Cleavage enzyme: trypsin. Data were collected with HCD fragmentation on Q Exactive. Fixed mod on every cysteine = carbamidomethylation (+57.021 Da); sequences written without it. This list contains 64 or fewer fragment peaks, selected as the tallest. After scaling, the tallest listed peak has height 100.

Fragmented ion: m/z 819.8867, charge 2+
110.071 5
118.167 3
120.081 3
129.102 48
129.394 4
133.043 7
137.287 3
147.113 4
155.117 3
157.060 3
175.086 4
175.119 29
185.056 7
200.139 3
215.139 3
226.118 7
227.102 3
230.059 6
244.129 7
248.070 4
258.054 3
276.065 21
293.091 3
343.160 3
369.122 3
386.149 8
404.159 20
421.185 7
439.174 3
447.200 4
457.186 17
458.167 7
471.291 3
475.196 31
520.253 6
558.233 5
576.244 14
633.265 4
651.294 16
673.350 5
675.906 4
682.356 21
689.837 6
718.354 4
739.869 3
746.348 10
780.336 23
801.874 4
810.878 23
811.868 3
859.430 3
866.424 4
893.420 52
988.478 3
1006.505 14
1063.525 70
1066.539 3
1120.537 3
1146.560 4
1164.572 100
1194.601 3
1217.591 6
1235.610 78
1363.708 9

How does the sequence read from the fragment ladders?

Charge 2+ and m/z 819.8867 put the neutral mass of the precursor at 1637.759 Da.

y ladder, starting at 19.018 for water plus a proton, read from the C-terminus:
y1 175.119: +156.101 = R
y3 421.185: +246.066 = tentatively D + M, order unknown
y4 520.253: +99.068 = V
y5 651.294: +131.041 = M
y6 780.336: +129.042 = E
y7 893.420: +113.084 = L/I
y8 1006.505: +113.085 = L/I
y9 1063.525: +57.020 = G
y10 1164.572: +101.047 = T
y11 1235.610: +71.038 = A
y12 1363.708: +128.098 = K
Remainder from the last y ion to MH+: 275.06 = tentatively C(+57.02) + D, order unknown

The b ladder begins at 1.007 (a proton) and is read from the N-terminus:
b2 276.065: +275.058 = tentatively C(+57.02) + D, order unknown
b3 404.159: +128.094 = K
b4 475.196: +71.037 = A
b5 576.244: +101.048 = T
b6 633.265: +57.021 = G
b7 746.348: +113.083 = L/I
b8 859.430: +113.082 = L/I
b9 988.478: +129.048 = E

These singly charged ions give only part of the sequence: <275.058>KATGLLEMV<246.066>R. Mass does not tell L from I, so L stands for either.

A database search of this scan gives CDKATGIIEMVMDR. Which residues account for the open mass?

275.058 Da is C(cam)D, whose residues add up to 275.058.
246.066 Da is MD, whose residues add up to 246.067.
The peptide's calculated mass is 1637.758 Da.

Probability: 0.99
Fragment assignments: y10+ 1164.572, y11+ 1235.610, y9+ 1063.525, y7+ 893.420, b4+ 475.196, y1+ 175.119, precursor-H2O++ 810.878, y6+ 780.336, b2+ 276.065, y12++ 682.356, b3+ 404.159, b4-H2O+ 457.186, y5+ 651.294, y8+ 1006.505, b5+ 576.244, b7+ 746.348, y12+ 1363.708, b3-H2O+ 386.149, y3+ 421.185, a1+ 133.043, b4-NH3+ 458.167, internal DK 244.129, y11-H2O+ 1217.591, y4+ 520.253, y12-H2O++ 673.350, b5-H2O+ 558.233, b6+ 633.265, a2+ 248.070, a4+ 447.200, a7+ 718.354, y10-H2O+ 1146.560, b8+ 859.430, b9+ 988.478, y13++ 739.869, b2-H2O+ 258.054, internal KA 200.139